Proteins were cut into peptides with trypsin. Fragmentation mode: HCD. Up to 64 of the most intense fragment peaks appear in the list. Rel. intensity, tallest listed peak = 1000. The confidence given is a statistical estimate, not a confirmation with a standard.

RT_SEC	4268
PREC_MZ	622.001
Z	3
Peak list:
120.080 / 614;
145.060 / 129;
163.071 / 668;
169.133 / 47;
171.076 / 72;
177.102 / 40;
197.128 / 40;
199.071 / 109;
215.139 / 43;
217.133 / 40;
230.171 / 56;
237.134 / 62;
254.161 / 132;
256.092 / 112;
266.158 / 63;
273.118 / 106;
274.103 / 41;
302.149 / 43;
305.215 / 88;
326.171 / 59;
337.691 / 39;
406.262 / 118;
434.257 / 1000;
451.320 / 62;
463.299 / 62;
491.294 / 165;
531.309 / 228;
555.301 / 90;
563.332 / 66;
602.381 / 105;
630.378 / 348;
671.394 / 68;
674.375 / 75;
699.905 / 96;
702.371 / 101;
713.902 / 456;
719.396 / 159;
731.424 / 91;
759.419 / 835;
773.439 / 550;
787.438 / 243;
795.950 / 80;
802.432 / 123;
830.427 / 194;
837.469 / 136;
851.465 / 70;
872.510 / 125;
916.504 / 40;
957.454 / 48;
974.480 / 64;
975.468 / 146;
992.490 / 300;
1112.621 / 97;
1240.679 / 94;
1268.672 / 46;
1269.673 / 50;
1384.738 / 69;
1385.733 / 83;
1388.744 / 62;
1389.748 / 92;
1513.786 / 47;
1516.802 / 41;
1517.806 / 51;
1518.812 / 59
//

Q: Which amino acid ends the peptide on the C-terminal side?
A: G (glycine).

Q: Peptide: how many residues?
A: Residues: 14.

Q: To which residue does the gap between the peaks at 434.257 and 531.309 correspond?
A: The spacing comes out at 97.052. That corresponds to proline (P), residue mass 97.053.

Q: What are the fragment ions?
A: 120.080 immonium F, 145.060 y2-H2O, 163.071 y2, 169.133 internal PV-CO, 197.128 internal PV, 254.161 internal PR, 273.118 y3-H2O, 274.103 y3-NH3, 302.149 internal PFG, 305.215 intact tag, 326.171 internal PVE, 406.262 a1, 434.257 b1, 531.309 b2, 555.301 internal PRPFG, 563.332 b7++, 602.381 a3, 630.378 b3, 702.371 internal PRPFGF, 713.902 b10++, 731.424 a4, 759.419 b4, 787.438 b11++, 851.465 b12++, 872.510 b5, 974.480 y9-H2O, 975.468 y9-NH3, 992.490 y9

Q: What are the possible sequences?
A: (tmtpro)-EPVEIPRPFGFQSG
Posterior probability: 0.99
Other possibilities: none